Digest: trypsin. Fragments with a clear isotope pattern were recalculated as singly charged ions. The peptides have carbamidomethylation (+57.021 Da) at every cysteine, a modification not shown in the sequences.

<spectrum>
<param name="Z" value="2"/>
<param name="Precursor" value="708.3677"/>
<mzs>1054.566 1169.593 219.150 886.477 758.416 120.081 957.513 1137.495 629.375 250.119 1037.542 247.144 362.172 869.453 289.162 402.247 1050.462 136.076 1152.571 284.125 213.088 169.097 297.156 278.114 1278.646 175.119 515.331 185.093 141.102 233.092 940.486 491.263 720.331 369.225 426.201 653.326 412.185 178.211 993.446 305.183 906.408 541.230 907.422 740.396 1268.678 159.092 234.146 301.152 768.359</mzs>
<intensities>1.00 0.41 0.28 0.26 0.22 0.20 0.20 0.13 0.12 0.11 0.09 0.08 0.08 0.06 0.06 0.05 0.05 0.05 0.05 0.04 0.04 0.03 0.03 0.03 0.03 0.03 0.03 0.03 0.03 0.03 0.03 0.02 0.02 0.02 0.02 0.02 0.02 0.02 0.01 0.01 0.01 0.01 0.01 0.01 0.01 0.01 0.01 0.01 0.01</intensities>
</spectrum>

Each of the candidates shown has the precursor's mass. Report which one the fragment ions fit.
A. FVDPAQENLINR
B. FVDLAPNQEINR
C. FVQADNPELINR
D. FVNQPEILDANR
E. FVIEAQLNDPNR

The answer is FVDPAQENLINR, option A.

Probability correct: 99%
What each peak is:
- 120.081: Imm-F
- 141.102: PA-CO internal
- 169.097: PA internal
- 175.119: y1
- 185.093: DP-CO internal
- 213.088: DP internal
- 219.150: a2
- 247.144: b2
- 284.125: DPA internal
- 289.162: y2
- 297.156: PAQ internal
- 362.172: b3
- 402.247: y3
- 412.185: DPAQ internal
- 426.201: PAQE internal
- 515.331: y4
- 629.375: y5
- 653.326: PAQENL internal
- 758.416: y6
- 869.453: y7-NH3
- 886.477: y7
- 940.486: y8-NH3
- 957.513: y8
- 1037.542: y9-NH3
- 1054.566: y9
- 1152.571: y10-NH3
- 1169.593: y10